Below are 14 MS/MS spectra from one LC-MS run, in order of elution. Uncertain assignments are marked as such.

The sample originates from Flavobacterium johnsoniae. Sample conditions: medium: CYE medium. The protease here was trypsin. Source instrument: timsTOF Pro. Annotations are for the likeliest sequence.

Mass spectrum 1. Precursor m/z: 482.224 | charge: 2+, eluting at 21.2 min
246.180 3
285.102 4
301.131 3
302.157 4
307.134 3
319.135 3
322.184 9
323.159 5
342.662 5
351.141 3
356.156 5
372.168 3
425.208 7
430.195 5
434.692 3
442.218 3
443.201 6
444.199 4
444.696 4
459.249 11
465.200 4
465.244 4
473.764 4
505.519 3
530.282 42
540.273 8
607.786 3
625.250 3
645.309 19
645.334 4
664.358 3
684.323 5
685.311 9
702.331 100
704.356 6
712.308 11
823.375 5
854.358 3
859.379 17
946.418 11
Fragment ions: y6 2+ = 425.21, y5-NH3 = 685.31, y5 = 702.33
Candidate sequences:
* NFFNYMK: 0.85
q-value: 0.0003 | Measured neutral mass: 962.433 Da

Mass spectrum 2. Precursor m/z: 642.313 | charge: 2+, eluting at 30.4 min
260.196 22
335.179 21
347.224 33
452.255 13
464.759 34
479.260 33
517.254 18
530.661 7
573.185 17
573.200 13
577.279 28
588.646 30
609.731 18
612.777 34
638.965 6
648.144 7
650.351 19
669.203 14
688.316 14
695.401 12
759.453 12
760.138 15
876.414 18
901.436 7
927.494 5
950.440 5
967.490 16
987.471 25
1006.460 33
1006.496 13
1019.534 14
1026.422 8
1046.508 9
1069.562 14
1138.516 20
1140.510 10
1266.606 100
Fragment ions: y2 = 260.20, y3 = 347.22, y8 = 876.41, y9-NH3 = 1006.46
Candidate sequences:
* M(ox)LFDEDGISLK: 0.45
* M(ox)IFDEDGISLK: 0.45
Mass alone cannot separate the I and L versions.
Measured neutral mass: 1282.611 Da

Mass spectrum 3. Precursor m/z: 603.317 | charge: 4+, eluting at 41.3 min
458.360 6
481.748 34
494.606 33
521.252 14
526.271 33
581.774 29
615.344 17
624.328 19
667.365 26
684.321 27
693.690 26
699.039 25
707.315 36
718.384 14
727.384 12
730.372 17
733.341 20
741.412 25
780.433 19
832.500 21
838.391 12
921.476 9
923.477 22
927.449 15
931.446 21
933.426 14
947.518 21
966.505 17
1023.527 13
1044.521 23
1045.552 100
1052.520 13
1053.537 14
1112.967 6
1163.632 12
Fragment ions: y4 = 521.25, y11 2+ = 615.34, y6 = 707.32, b8 = 931.45, b9 = 1044.52, y9 = 1045.55
Candidate sequences:
* TTIENEKDLHAIPIKGENMTR: 0.90
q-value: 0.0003 | Measured neutral mass: 2409.239 Da

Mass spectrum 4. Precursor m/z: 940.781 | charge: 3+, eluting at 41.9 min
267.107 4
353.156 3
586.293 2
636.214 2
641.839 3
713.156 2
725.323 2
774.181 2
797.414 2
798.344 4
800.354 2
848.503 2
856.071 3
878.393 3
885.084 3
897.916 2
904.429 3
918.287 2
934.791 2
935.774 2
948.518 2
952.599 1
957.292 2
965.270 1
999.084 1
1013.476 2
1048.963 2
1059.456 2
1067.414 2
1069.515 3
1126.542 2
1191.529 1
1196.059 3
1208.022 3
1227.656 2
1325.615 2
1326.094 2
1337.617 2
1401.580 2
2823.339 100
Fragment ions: y12 2+ = 641.84, b17 2+ = 798.34, parent-H2O 3+ = 934.79, y21 2+ = 1069.52, y22 2+ = 1126.54, b25-H2O 2+ = 1208.02, y26 2+ = 1325.62, b27 2+ = 1337.62
Candidate sequences:
* AVSSSHNISMSGGGEHGNYTASITSIQK: 0.90
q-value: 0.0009 | Measured neutral mass: 2819.321 Da

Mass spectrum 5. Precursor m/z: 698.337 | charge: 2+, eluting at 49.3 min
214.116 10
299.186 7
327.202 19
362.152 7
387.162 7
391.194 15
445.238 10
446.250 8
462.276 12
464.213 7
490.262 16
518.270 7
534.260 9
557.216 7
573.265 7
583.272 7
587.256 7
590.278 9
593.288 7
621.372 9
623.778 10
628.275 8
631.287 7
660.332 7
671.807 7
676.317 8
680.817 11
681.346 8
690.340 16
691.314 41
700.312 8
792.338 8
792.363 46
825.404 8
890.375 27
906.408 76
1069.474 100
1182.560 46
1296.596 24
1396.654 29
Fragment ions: b2 = 214.12, b3 = 327.20, y9-NH3 2+ = 583.27, b7 = 825.40, y8 = 1069.47, y9 = 1182.56, y10 = 1296.60
Candidate sequences:
* VNLM(ox)FFGNFYK: 0.90
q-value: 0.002 | Measured neutral mass: 1394.659 Da

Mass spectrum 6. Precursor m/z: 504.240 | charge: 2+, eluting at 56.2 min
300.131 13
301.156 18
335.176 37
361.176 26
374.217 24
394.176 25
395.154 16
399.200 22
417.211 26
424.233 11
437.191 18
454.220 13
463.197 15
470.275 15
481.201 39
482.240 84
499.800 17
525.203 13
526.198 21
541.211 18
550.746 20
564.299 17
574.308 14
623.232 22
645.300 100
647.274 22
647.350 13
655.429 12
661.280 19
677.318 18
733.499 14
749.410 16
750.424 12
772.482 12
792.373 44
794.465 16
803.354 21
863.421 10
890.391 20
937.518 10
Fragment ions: y3 = 335.18, y4 = 482.24, y5 = 645.30, y6 = 792.37
Candidate sequences:
* TNFYFGMK: 0.98
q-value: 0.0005 | Measured neutral mass: 1006.465 Da

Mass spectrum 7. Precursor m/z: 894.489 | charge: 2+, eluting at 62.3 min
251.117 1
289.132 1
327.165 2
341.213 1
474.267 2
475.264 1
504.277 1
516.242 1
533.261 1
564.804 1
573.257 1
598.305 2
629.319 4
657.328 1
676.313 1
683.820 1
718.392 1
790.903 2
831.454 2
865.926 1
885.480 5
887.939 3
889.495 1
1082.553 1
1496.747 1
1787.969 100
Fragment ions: y2-H2O = 289.13, b5 = 516.24, b6 = 629.32, y6 = 718.39, parent-H2O 2+ = 885.48, parent = 1787.97
Candidate sequences:
* KGNSEIIGTGLGLQLC(cam)K: 0.60
Measured neutral mass: 1786.963 Da

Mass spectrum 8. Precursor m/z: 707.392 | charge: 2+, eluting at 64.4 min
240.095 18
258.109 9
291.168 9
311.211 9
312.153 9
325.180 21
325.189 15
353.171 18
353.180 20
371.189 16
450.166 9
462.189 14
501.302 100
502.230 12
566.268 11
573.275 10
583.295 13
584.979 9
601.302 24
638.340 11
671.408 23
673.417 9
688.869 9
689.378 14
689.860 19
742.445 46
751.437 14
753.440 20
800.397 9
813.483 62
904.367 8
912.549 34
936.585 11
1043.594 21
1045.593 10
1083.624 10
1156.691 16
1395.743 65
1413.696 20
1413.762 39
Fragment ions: b2-H2O = 240.10, b2 = 258.11, y3 = 291.17, b3-H2O = 353.18, b3 = 371.19, y5 = 501.30, b4 = 502.23, b5-H2O = 583.30, b5 = 601.30, y7 = 671.41, y8 = 742.45, b8 = 800.40, y9 = 813.48, y10 = 912.55, y11 = 1043.59
Candidate sequences:
* EQIMVAAGIPISGK: 0.99
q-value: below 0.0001 | Measured neutral mass: 1412.769 Da

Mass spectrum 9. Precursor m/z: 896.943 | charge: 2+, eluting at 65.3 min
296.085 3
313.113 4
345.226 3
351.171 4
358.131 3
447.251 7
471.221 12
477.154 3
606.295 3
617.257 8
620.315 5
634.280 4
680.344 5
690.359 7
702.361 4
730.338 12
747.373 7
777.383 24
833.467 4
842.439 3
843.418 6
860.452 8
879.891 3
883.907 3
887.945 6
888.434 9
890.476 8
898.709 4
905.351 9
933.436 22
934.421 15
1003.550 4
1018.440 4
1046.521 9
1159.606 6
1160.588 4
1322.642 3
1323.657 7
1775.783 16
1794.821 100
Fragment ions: y3 = 345.23, b3 = 358.13, b4 = 471.22, b5-NH3 = 617.26, b5 = 634.28, b6-NH3 = 730.34, b6 = 747.37, b7-H2O = 842.44, b7-NH3 = 843.42, b7 = 860.45, parent-H2O 2+ = 887.95, parent-NH3 2+ = 888.43, y9 = 933.44, b9 = 1046.52, y11 = 1159.61, y12 = 1322.64
Candidate sequences:
* QDNLYLIGEEGSEGLR: 0.90
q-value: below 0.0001 | Measured neutral mass: 1791.871 Da

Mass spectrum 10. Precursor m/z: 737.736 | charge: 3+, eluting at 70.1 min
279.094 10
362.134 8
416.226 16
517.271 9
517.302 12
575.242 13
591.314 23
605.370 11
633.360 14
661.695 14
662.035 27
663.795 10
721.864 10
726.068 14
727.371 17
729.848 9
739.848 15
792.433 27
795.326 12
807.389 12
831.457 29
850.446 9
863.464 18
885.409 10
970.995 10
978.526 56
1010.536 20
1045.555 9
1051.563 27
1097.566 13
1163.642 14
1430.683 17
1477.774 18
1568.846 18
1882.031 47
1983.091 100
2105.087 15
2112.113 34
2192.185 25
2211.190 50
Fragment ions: y7 2+ = 416.23, y17 3+ = 661.70, y17 3+ M+1 = 662.04, y7 = 831.46, y8 = 978.53, b13-H2O = 1477.77, y13 = 1568.85, y16 = 1882.03, y17 = 1983.09, y18 = 2112.11, parent = 2211.19
Candidate sequences:
* VETSIIKYDLAFDVNDKIK: 0.90
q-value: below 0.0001 | Measured neutral mass: 2210.186 Da

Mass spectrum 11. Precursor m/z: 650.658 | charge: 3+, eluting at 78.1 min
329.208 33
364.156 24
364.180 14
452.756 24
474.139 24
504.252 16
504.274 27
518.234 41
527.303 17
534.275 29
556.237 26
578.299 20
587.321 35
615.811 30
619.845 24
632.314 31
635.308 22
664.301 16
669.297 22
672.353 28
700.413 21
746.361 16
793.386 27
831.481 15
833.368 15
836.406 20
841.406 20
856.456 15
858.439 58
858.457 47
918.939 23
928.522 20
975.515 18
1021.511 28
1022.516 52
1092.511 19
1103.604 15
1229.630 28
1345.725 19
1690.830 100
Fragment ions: y6-H2O 2+ = 364.18, y4 = 518.23, y14-H2O 2+ = 836.41, y7 = 858.46, y15 2+ = 918.94, y8 = 1021.51, b9 = 1092.51, y10 = 1229.63
Candidate sequences:
* LFDTMIAHYLINPDMR: 0.90
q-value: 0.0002 | Measured neutral mass: 1948.952 Da

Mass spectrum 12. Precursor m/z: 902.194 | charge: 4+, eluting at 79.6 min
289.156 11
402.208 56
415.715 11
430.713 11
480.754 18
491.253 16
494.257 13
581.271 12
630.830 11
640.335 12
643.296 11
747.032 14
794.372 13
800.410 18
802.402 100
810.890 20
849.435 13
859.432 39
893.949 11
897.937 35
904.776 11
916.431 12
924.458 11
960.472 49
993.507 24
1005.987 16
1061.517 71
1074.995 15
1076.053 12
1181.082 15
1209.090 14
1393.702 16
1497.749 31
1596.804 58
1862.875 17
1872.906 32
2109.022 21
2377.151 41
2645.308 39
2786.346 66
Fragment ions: y3 = 289.16, y5 = 491.25, b13-NH3 2+ = 630.83, y8 = 802.40, y16 2+ = 810.89, y9 = 859.43, parent-NH3 4+ = 897.94, y10 = 960.47, b19 2+ = 993.51, y11 = 1061.52, b27-H2O 2+ = 1393.70, b15 = 1497.75, b16 = 1596.80, y18 = 1862.88, b18 = 1872.91, y20 = 2109.02, b22 = 2377.15, b27-H2O = 2786.35
Candidate sequences:
* GKPFGTTALVSMSGYVFELYNNPATTGPDVTTGGR: 0.90
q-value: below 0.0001 | Measured neutral mass: 3604.747 Da

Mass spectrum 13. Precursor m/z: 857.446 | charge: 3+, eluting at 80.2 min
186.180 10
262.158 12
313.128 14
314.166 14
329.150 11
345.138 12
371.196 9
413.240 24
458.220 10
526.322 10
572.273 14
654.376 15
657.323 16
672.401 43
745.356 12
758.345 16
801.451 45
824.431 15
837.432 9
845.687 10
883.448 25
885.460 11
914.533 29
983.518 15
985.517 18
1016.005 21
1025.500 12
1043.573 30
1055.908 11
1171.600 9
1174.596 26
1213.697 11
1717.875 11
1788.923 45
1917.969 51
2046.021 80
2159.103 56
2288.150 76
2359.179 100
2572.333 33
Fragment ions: b3 = 345.14, internal AGIE = 371.20, b4 = 458.22, b6 = 657.32, y6 = 672.40, y7 = 801.45, y8 = 914.53, b9 = 983.52, y9 = 1043.57, y11 = 1213.70
Candidate sequences:
* TENIAQNIVMDGAGIELEGVEIVR: 0.90
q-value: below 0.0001 | Measured neutral mass: 2569.316 Da
Another precursor seems to contribute: VIAELQEAADLMLAADDKNVTVNK, charge 3, m/z 857.78; its peaks: b4 = 413.24, b5 = 526.32, y16 = 1717.88, y17 = 1788.92, y18 = 1917.97, y19 = 2046.02, y20 = 2159.10, y21 = 2288.15, y22 = 2359.18

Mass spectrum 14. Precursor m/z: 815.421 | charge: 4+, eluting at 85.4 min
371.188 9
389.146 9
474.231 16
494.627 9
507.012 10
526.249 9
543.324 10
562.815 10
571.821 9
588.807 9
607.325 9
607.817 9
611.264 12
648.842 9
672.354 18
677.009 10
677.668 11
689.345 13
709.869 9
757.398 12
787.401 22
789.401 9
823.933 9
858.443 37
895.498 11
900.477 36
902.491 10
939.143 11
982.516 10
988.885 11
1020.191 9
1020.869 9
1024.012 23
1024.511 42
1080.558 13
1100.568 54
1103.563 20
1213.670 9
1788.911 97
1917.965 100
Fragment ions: y5-NH3 = 543.32, b11 2+ = 607.33, y13 2+ = 709.87, y14-H2O 2+ = 757.40, b7 = 787.40, y15 2+ = 823.93, b8 = 900.48, y27 3+ = 982.52, y28 3+ = 1020.19, b10 = 1100.57, y10 = 1103.56, b11 = 1213.67, y17 = 1788.91, y18 = 1917.97
Candidate sequences:
* AEIMDKVIAELQEAADLMLAADDKNVTVNK: 0.90
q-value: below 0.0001 | Measured neutral mass: 3257.655 Da